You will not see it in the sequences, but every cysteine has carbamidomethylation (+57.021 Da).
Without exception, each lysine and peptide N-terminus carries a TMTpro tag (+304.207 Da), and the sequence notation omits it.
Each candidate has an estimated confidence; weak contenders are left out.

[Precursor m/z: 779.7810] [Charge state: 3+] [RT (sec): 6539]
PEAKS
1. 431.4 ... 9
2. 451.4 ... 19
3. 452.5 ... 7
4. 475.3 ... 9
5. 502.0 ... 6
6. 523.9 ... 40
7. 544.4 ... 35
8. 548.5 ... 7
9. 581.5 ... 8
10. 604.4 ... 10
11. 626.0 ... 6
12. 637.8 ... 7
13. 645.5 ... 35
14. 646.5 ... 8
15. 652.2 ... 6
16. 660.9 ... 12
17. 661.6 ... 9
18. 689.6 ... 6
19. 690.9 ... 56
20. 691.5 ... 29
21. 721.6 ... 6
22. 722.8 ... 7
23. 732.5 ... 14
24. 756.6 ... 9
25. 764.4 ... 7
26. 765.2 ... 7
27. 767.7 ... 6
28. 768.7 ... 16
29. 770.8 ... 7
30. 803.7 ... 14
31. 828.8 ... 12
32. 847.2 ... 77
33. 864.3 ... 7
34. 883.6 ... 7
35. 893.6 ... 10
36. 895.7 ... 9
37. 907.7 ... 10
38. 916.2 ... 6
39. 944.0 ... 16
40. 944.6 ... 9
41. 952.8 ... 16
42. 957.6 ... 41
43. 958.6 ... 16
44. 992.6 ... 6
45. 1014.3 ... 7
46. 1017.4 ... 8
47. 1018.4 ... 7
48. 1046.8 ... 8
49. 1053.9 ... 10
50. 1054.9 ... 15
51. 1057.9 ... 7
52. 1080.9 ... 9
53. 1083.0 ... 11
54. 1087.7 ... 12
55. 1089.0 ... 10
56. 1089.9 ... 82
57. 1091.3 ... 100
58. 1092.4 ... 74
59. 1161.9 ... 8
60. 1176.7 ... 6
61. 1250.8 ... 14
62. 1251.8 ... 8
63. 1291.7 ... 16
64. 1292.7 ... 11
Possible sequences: {"EAVCEVALDYKK": 0.90}
Mods: only the fixed ones
Mass error: -0.8 ppm
Cleavages seen: 9 of 11
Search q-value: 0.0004
From protein: Spectrin beta chain, non-erythrocytic 1 (SPTBN1, Q01082)
Explained peaks:
y1 451.4
y1 iso1 452.5
y4 2+ 581.5
b3 604.4
b4 764.4
y2 883.6
b5 893.6
y11 2+ 952.8
b6 992.6
y3 1046.8
y4 1161.9
b8 1176.7
b9 1291.7
b9 iso1 1292.7

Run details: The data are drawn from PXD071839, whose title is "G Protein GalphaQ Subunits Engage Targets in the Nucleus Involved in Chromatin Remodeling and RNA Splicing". Species: Homo sapiens. Experimental condition: strain: HEK293A; material: cells; extract: streptavidin pulldown of biotinylated proteins; multiplexed conditions: Galphaq(Q209L)-TurboID, Galphaq(wild type)-TurboID, TurboID-CaaX control. The proteins were cleaved with trypsin. Spectra from Orbitrap Fusion, fragmentation method CID. The fragment scans are low resolution (about ±0.5 m/z).